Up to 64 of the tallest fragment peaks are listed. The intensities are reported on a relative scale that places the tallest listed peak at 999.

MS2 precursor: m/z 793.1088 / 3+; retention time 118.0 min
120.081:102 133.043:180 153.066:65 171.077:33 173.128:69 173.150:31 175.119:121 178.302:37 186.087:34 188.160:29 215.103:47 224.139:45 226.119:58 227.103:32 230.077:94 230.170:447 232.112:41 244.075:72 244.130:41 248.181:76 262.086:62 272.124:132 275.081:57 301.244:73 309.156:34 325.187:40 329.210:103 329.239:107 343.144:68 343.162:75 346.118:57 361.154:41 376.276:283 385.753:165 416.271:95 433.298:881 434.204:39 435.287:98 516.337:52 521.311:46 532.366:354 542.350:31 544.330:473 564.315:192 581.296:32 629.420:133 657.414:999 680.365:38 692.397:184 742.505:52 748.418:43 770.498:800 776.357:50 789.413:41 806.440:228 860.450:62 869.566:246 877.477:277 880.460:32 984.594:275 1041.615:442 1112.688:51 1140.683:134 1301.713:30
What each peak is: y1 at 376.276; y2 at 433.298; y3 at 532.366; y4 at 692.397; y5 at 806.440; y6 at 877.477; b1 at 329.239; b2 at 416.271; b3 at 544.330; b4 at 657.414; b5 at 770.498; b6 at 869.566; b7 at 984.594; b8 at 1041.615; b9 at 1140.683; y5-NH3 at 789.413; y6-NH3 at 860.450; a1 at 301.244; a3 at 516.337; a4 at 629.420; a5 at 742.505; a9 at 1112.688; int. AN at 186.087; int. VD at 215.103; int. C[+57.0215]T-H2O at 244.075; int. C[+57.0215]T at 262.086; int. VDG at 272.124; int. NC[+57.0215] at 275.081; int. VC[+57.0215]T-H2O at 343.144; int. ANC[+57.0215] at 346.118; int. VC[+57.0215]T at 361.154; immonium C(cam) at 133.043; whole tag at 230.170
Candidate peptides:
  [+229.1629]-VSQLLVDGVC[+57.0215]TVANC[+57.0215]VGK[+229.1629] (confidence 99%)
Modified residues: a TMT 6/10/11-plex tag on the N-terminus, carbamidomethylation on C10, carbamidomethylation on C15 and a TMT 6/10/11-plex tag on K18 | Chemical formula: C96[13C]8H179N25[15N]2O31S2 | Monoisotopic mass: 2376.2911 Da | Intensity explained: 79% | Bonds covered: 15 of 17 | Precursor neutral mass: 2376.305 Da

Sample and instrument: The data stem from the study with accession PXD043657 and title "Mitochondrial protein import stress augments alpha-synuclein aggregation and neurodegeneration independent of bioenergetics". The sample was obtained from Mus musculus. Recorded for this sample: material: spinal cord, Triton X-100 insoluble fraction; extract: 0.5% Triton X-100 insoluble fraction. Digestion enzyme: trypsin. Acquisition instrument: Orbitrap Fusion Lumos.